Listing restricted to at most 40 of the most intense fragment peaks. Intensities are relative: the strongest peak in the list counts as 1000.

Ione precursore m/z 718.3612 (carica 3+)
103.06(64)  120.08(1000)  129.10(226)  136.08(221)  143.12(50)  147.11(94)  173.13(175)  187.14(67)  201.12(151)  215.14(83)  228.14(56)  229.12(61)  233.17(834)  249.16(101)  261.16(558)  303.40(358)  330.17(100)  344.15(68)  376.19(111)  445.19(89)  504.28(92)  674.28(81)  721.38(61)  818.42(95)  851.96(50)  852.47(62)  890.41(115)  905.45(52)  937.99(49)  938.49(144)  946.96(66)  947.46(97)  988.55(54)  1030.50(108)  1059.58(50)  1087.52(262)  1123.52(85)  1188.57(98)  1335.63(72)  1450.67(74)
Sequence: FLLTDLDFTGPDWQKDNK
Estimated probability: 99%
Modifications: none; Chemical formula: C99H145N23O31; Monoisotopic mass: 2152.0477 Da; Error: +6.5 ppm; Explained intensity: 70%; Backbone bonds with an ion: 10 of 17; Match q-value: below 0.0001; Source protein: Cellular repressor of E1A-stimulated genes CREG (CREG, O76804); Precursor neutral mass: 2152.062 Da; Residues whose order the peaks leave open: F1-L2, T4-L6, D7-F8, P11-Q14
Annotated peaks:
- imm(F), 120.08
- a2, 233.17
- b2, 261.16
- y9, 1087.52
- y1-H2O, 129.10
- int. DL-CO, 201.12
- y15++, 890.41
- y3, 376.19
- y8, 1030.50
- int. LTD, 330.17
- y10, 1188.57
- b16++ 13C, 947.46
- y1, 147.11
- y4, 504.28
- int. TDLD, 445.19
- int. LT, 215.14
- y12, 1450.67
- int. DLD, 344.15
- int. LT-CO, 187.14
- b16++, 946.96
- int. DL, 229.12

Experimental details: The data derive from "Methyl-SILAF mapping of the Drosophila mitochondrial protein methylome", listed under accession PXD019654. Organism: Drosophila melanogaster. The study maps mitochondrial protein methylation in Drosophila larvae using stable isotope labelling of amino acids in flies (methyl-SILAF) on holidic food. These runs appear to test whether folate species contribute methyl groups to proteins: larvae were fed heavy-labelled serine and total lysates were compared with a background run. Peptides were produced with trypsin as the protease. The fragments were produced by HCD.